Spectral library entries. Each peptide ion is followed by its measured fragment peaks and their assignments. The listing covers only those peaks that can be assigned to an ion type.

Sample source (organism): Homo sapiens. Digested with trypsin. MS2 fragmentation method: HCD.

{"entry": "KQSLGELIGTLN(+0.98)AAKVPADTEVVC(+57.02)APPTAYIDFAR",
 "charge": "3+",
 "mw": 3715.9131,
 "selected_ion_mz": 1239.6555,
 "peaks": [
  {"moz": 175.118, "rel_int": 0.068, "annotation": "y1"},
  {"moz": 200.139, "rel_int": 0.055, "annotation": "int(AK)"},
  {"moz": 239.149, "rel_int": 0.056, "annotation": "b2-H2O"},
  {"moz": 240.134, "rel_int": 0.057, "annotation": "b2-NH3"},
  {"moz": 257.160, "rel_int": 0.040, "annotation": "b2"},
  {"moz": 284.123, "rel_int": 0.124, "annotation": "int(PAD)"},
  {"moz": 300.154, "rel_int": 0.048, "annotation": "int(LGE)"},
  {"moz": 344.192, "rel_int": 0.040, "annotation": "b3"},
  {"moz": 370.244, "rel_int": 0.043, "annotation": "int(AAKV)"},
  {"moz": 385.170, "rel_int": 0.080, "annotation": "int(PADT)"},
  {"moz": 387.186, "rel_int": 0.050, "annotation": "int(SLGE)"},
  {"moz": 393.223, "rel_int": 0.268, "annotation": "y3"},
  {"moz": 413.238, "rel_int": 0.027, "annotation": "int(LGEL)"},
  {"moz": 445.189, "rel_int": 0.025, "annotation": "int(DTEV)"},
  {"moz": 457.275, "rel_int": 0.046, "annotation": "b4"},
  {"moz": 508.249, "rel_int": 0.054, "annotation": "y4"},
  {"moz": 514.213, "rel_int": 0.183, "annotation": "int(PADTE)"},
  {"moz": 514.294, "rel_int": 0.039, "annotation": "b5"},
  {"moz": 527.270, "rel_int": 0.030, "annotation": "y9++"},
  {"moz": 575.796, "rel_int": 0.246, "annotation": "y10++"},
  {"moz": 613.280, "rel_int": 0.209, "annotation": "int(PADTEV)"},
  {"moz": 643.340, "rel_int": 0.097, "annotation": "b6"},
  {"moz": 728.429, "rel_int": 0.037, "annotation": "a7"},
  {"moz": 738.411, "rel_int": 0.041, "annotation": "b7-H2O"},
  {"moz": 756.422, "rel_int": 0.239, "annotation": "b7"},
  {"moz": 784.396, "rel_int": 0.052, "annotation": "y6"},
  {"moz": 803.961, "rel_int": 0.038, "annotation": "b16-H2O++"},
  {"moz": 812.964, "rel_int": 0.115, "annotation": "b16++"},
  {"moz": 841.509, "rel_int": 0.038, "annotation": "a8"},
  {"moz": 851.496, "rel_int": 0.038, "annotation": "b8-H2O"},
  {"moz": 855.431, "rel_int": 0.048, "annotation": "y7"},
  {"moz": 869.506, "rel_int": 0.253, "annotation": "b8"},
  {"moz": 926.528, "rel_int": 0.039, "annotation": "b9"},
  {"moz": 956.478, "rel_int": 0.036, "annotation": "y8"},
  {"moz": 1027.575, "rel_int": 0.040, "annotation": "b10"},
  {"moz": 1053.532, "rel_int": 0.147, "annotation": "y9"},
  {"moz": 1069.567, "rel_int": 0.032, "annotation": "b21++"},
  {"moz": 1070.065, "rel_int": 0.060, "annotation": "b21++ 13C"},
  {"moz": 1119.109, "rel_int": 0.026, "annotation": "b22++"},
  {"moz": 1119.604, "rel_int": 0.042, "annotation": "b22++ 13C"},
  {"moz": 1133.562, "rel_int": 0.045, "annotation": "y10-NH3"},
  {"moz": 1140.664, "rel_int": 0.048, "annotation": "b11"},
  {"moz": 1150.585, "rel_int": 1.000, "annotation": "y10"},
  {"moz": 1221.623, "rel_int": 0.232, "annotation": "y11"},
  {"moz": 1255.687, "rel_int": 0.083, "annotation": "b12"},
  {"moz": 1326.720, "rel_int": 0.088, "annotation": "b13"},
  {"moz": 1364.620, "rel_int": 0.025, "annotation": "y12-NH3"},
  {"moz": 1381.650, "rel_int": 0.391, "annotation": "y12"},
  {"moz": 1397.758, "rel_int": 0.192, "annotation": "b14"},
  {"moz": 1480.719, "rel_int": 0.275, "annotation": "y13"},
  {"moz": 1525.856, "rel_int": 0.060, "annotation": "b15"},
  {"moz": 1579.787, "rel_int": 0.108, "annotation": "y14"},
  {"moz": 1596.919, "rel_int": 0.023, "annotation": "a16"},
  {"moz": 1606.916, "rel_int": 0.076, "annotation": "b16-H2O"},
  {"moz": 1624.924, "rel_int": 0.127, "annotation": "b16"},
  {"moz": 1708.828, "rel_int": 0.042, "annotation": "y15"},
  {"moz": 1809.876, "rel_int": 0.076, "annotation": "y16"}
]}
Estimated confidence: very high, 99%

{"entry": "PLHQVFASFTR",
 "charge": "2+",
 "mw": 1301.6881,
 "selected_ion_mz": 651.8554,
 "peaks": [
  {"moz": 110.072, "rel_int": 0.462, "annotation": "immonium H"},
  {"moz": 120.081, "rel_int": 0.057, "annotation": "immonium F"},
  {"moz": 175.120, "rel_int": 0.077, "annotation": "y1"},
  {"moz": 183.150, "rel_int": 0.116, "annotation": "a2"},
  {"moz": 193.134, "rel_int": 0.019, "annotation": "b2-H2O"},
  {"moz": 211.144, "rel_int": 0.048, "annotation": "b2"},
  {"moz": 251.151, "rel_int": 0.097, "annotation": "int(LH)"},
  {"moz": 259.141, "rel_int": 0.019, "annotation": "y2-NH3"},
  {"moz": 266.126, "rel_int": 0.221, "annotation": "int(HQ)"},
  {"moz": 348.204, "rel_int": 0.264, "annotation": "b3"},
  {"moz": 365.193, "rel_int": 0.071, "annotation": "int(HQV)"},
  {"moz": 379.210, "rel_int": 0.034, "annotation": "int(LHQ)"},
  {"moz": 423.238, "rel_int": 0.034, "annotation": "y3"},
  {"moz": 459.240, "rel_int": 0.012, "annotation": "b4-NH3"},
  {"moz": 469.250, "rel_int": 0.037, "annotation": "y8-H2O++"},
  {"moz": 476.263, "rel_int": 0.136, "annotation": "b4"},
  {"moz": 510.268, "rel_int": 0.075, "annotation": "y4"},
  {"moz": 537.779, "rel_int": 0.016, "annotation": "y9-H2O++"},
  {"moz": 546.785, "rel_int": 1.000, "annotation": "y9++"},
  {"moz": 575.333, "rel_int": 0.108, "annotation": "b5"},
  {"moz": 581.307, "rel_int": 0.170, "annotation": "y5"},
  {"moz": 594.815, "rel_int": 0.016, "annotation": "y10-NH3++"},
  {"moz": 603.328, "rel_int": 0.077, "annotation": "y10++"},
  {"moz": 642.850, "rel_int": 0.057, "annotation": "parent-H2O++"},
  {"moz": 643.345, "rel_int": 0.113, "annotation": "parent-NH3++"},
  {"moz": 722.395, "rel_int": 0.041, "annotation": "b6"},
  {"moz": 728.374, "rel_int": 0.540, "annotation": "y6"},
  {"moz": 793.436, "rel_int": 0.011, "annotation": "b7"},
  {"moz": 827.443, "rel_int": 0.679, "annotation": "y7"},
  {"moz": 937.493, "rel_int": 0.053, "annotation": "y8-H2O"},
  {"moz": 938.479, "rel_int": 0.075, "annotation": "y8-NH3"},
  {"moz": 955.503, "rel_int": 0.824, "annotation": "y8"},
  {"moz": 1075.542, "rel_int": 0.013, "annotation": "y9-NH3"},
  {"moz": 1092.562, "rel_int": 0.269, "annotation": "y9"},
  {"moz": 1205.648, "rel_int": 0.037, "annotation": "y10"}
]}
Estimated confidence: very high, 99%